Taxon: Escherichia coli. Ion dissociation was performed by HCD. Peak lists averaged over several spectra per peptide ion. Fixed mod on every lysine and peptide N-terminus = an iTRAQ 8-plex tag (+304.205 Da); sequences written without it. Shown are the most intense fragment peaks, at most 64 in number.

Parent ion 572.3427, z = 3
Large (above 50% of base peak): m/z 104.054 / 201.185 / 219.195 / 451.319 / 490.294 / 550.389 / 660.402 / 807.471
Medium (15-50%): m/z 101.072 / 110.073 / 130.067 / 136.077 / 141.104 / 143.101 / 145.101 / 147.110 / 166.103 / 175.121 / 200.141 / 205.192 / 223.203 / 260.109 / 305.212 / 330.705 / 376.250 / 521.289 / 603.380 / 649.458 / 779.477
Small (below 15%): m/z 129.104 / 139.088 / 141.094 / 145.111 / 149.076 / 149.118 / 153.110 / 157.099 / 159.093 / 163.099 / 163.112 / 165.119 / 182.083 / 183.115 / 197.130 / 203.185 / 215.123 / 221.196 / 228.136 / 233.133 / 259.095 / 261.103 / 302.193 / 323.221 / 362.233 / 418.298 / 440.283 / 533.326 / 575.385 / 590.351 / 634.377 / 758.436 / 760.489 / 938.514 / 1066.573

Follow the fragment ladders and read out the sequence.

Precursor (3+) at m/z 572.3427: neutral mass 1714.006 Da.

y series from the C-terminal end, starting value H2O + H+ (19.018):
y1 451.319: +432.301 = K(+304.21)
y2 550.389: +99.070 = V
y3 649.458: +99.069 = V
Gap between the last y ion and the whole peptide (MH+): 1065.56 = an unresolved gap

The b ions, taken from the N-terminus, build up from a proton (1.007):
b1 376.250: +375.243 = A with the terminal +304.21
b2 490.294: +114.044 = N
b3 603.380: +113.086 = L/I
b4 660.402: +57.022 = G
b5 807.471: +147.069 = F
b6 938.514: +131.043 = M
b7 1066.573: +128.059 = Q
From: last b ion; to: whole peptide (MH+ - H2O); difference: 630.43 = an unresolved gap

The peptide comes out as ANIGFMQVVK, calculated mass 1714.006 Da. The mass differences alone cannot distinguish L from I.

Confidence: 99%
Peak labels: 101.072 [immonium Q] | 104.054 [immonium M] | 200.141 [internal NI-CO] | 228.136 [internal NI] | 260.109 [internal MQ] | 305.212 [cleaved tag] | 376.250 [b1] | 451.319 [y1] | 490.294 [b2] | 550.389 [y2] | 575.385 [a3] | 603.380 [b3] | 649.458 [y3] | 660.402 [b4] | 760.489 [y4-NH3] | 779.477 [a5] | 807.471 [b5] | 938.514 [b6] | 1066.573 [b7]